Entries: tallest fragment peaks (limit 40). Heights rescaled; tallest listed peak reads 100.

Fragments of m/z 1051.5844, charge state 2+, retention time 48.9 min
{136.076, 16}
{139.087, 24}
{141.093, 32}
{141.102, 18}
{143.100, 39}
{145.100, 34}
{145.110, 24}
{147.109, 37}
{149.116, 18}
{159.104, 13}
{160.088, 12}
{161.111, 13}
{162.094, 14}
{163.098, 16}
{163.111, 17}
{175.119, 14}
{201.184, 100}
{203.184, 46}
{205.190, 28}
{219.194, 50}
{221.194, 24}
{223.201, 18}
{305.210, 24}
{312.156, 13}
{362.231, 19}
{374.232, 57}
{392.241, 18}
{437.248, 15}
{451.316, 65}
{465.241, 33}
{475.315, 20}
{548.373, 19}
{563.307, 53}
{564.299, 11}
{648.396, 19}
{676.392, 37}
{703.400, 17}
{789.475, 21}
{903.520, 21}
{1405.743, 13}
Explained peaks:
305.210 → intact tag
392.241 → b1
451.316 → y1
563.307 → b3
648.396 → a4
676.392 → b4
789.475 → b5
903.520 → b6
Assignment: (itraq8)-SGNIINMSSVASSVK(itraq8), probability 90%
PTMs: an iTRAQ 8-plex tag on the N-terminus and an iTRAQ 8-plex tag on K15
Molecular formula: C75[13C]14H156N24[15N]2O29S
Calculated monoisotopic mass: 2101.1663 Da
Mass error: -5.7 ppm
Matched intensity: 24%
Taxon: Homo sapiens
Observed mass: 2101.154 Da

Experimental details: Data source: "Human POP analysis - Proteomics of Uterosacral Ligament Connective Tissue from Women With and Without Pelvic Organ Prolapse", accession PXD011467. Species: Homo sapiens. The sample: material: uterosacral ligament connective tissue. For digestion, trypsin was used. Note that the instrument was Q Exactive.